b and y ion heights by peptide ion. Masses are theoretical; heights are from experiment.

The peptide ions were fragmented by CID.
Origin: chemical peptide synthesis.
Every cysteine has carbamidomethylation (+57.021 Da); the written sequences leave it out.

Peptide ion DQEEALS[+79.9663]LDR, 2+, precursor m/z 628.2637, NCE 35
244.09 23 b2
290.15 13 y2
373.14 15 b3
403.23 11 y3
442.20 3 y7++
502.18 18 b4
506.72 4 y8++
570.23 100 y4
573.22 21 b5
683.31 24 y5
686.30 33 b6
754.35 33 y6
853.30 2 b7
883.39 17 y7
1012.43 22 y8
1081.41 5 b9

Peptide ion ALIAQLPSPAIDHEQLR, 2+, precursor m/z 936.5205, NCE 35
298.21 3 b3
369.25 3 b4
416.26 1 y3
497.31 9 b5
539.79 4 y9++
545.30 2 y4
583.30 2 y10++
610.39 13 b6
631.83 3 y11++
682.36 11 y5
688.37 3 y12++
752.40 1 y13++
787.92 10 y14++
794.48 2 b8
797.39 8 y6
844.46 2 y15++
910.47 2 y7
962.57 1 b10
1075.65 2 b11
1078.56 14 y9
1165.60 4 y10
1190.68 1 b12
1262.65 100 y11
1327.74 1 b13
1375.73 10 y12
1456.78 1 b14
1503.79 2 y13
1697.92 2 b16

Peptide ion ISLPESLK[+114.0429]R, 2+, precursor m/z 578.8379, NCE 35
175.12 7 y1
201.12 2 b2
314.21 14 b3
373.71 1 y5++
411.26 4 b4
417.26 5 y2
422.24 100 y6++
478.78 55 y7++
522.30 36 y8++
530.34 3 y3
540.30 2 b5
617.37 10 y4
746.42 5 y5
843.47 73 y6
956.55 4 y7
982.56 15 b8
1043.58 2 y8

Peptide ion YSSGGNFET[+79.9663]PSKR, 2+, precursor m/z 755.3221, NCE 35
251.10 3 b2
303.21 9 y2
390.25 4 y3
395.16 2 b4
452.18 3 b5
472.72 2 y7++
487.30 100 y4
529.74 5 y8++
558.25 9 y9++
566.22 6 b6
586.76 16 y10++
630.27 49 y11++
668.31 19 y5
673.79 17 y12++
713.29 12 b7
797.36 10 y6
842.33 6 b8
944.42 13 y7
1023.35 4 b9
1058.47 5 y8
1115.49 3 y9
1172.51 3 y10
1259.54 3 y11
1335.53 10 b12

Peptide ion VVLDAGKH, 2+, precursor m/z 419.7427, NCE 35
156.08 12 y1
199.14 38 b2
312.23 5 b3
320.67 35 y6++
341.19 5 y3
342.21 2 b7++
370.21 19 y7++
412.23 14 y4
427.26 2 b4
498.29 4 b5
527.26 23 y5
555.31 10 b6
640.34 100 y6
683.41 7 b7
739.41 3 y7

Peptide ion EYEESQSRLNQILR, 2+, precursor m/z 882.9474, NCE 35
288.20 3 y2
401.29 4 y3
422.16 2 b3
456.79 1 y7++
500.31 2 y8++
529.35 6 y4
551.20 1 b4
564.34 3 y9++
607.85 77 y10++
618.78 2 b10++
638.23 1 b5
643.39 14 y5
672.37 77 y11++
682.81 5 b11++
736.89 8 y12++
739.35 5 b12++
756.47 23 y6
766.29 2 b6
795.89 1 b13++
818.43 100 y13++
853.32 8 b7
999.61 1 y8
1009.42 8 b8
1122.51 5 b9
1236.55 6 b10
1364.61 7 b11
1477.69 8 b12
1590.78 22 b13

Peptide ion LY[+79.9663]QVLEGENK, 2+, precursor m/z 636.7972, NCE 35
261.16 17 y2
357.12 45 b2
390.20 4 y3
447.22 87 y4
485.18 63 b3
576.26 100 y5
580.26 3 y9++
584.25 72 b4
689.35 94 y6
697.33 55 b5
788.41 50 y7
826.37 49 b6
883.40 5 b7
916.47 57 y8
1012.44 14 b8
1126.48 7 b9
1159.50 7 y9

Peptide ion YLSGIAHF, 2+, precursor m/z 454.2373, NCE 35
166.09 4 y1
244.14 3 y4++
277.15 41 b2
303.15 1 y2
364.19 7 b3
371.70 4 b7++
372.71 3 y7++
374.18 6 y3
421.21 1 b4
487.27 2 y4
534.29 4 b5
544.29 7 y5
631.32 100 y6
742.39 3 b7
744.40 2 y7

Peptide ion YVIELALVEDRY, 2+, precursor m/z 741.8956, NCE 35
263.14 3 b2
338.18 3 y2
376.22 2 b3
453.21 11 y3
505.27 6 b4
582.25 32 y4
610.83 5 y10++
618.35 9 b5
651.36 100 b11++
660.36 4 y11++
681.32 29 y5
689.39 19 b6
794.40 20 y6
802.47 21 b7
865.44 19 y7
901.54 25 b8
978.53 8 y8
1030.58 10 b9
1107.57 6 y9
1145.61 3 b10
1220.65 10 y10
1301.71 8 b11

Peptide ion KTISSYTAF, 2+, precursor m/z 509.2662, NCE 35
166.09 36 y1
237.12 13 y2
338.17 7 y3
343.23 8 b3
391.21 2 b7++
426.73 12 b8++
430.27 8 b4
501.23 18 y4
517.30 5 b5
588.27 4 y5
675.30 8 y6
680.36 12 b6
781.41 23 b7
788.38 2 y7
852.45 100 b8